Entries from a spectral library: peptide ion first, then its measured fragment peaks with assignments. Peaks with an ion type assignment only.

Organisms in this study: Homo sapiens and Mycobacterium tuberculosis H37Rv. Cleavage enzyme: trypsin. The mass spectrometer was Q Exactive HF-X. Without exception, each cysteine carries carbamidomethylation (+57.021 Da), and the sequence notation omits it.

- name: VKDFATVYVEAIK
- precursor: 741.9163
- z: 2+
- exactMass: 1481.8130
120.081  3 immonium F
129.102  100 y1-H2O
130.086  5 y1-NH3
136.076  4 immonium Y
147.113  11 y1
211.144  2 b2-NH3
228.170  11 b2
235.108  2 internal DF-CO
235.144  1 internal VY-CO
244.129  4 internal KD
260.197  5 y2
263.102  3 internal DF
263.138  2 internal VY
300.155  2 internal VEA
325.187  3 b3-H2O
331.234  7 y3
334.139  3 internal DFA
343.197  10 b3
364.186  2 internal TVY
391.197  2 internal KDF
392.179  2 internal YVE
435.187  3 internal DFAT
435.224  1 internal ATVY
442.266  2 y4-H2O
460.276  8 y4
462.234  2 internal KDFA
462.272  2 a4
463.217  4 internal YVEA
490.267  2 b4
559.345  6 y5
561.303  2 b5
645.326  3 b6-NH3
662.350  2 b6
683.872  2 y12-NH3++
692.380  8 y12++
722.408  10 y6
761.420  2 b7
821.476  6 y7
922.523  12 y8
924.476  2 b8
993.561  11 y9
1140.630  8 y10
1237.647  2 y11-H2O
1255.656  19 y11
//
Estimated probability: 99%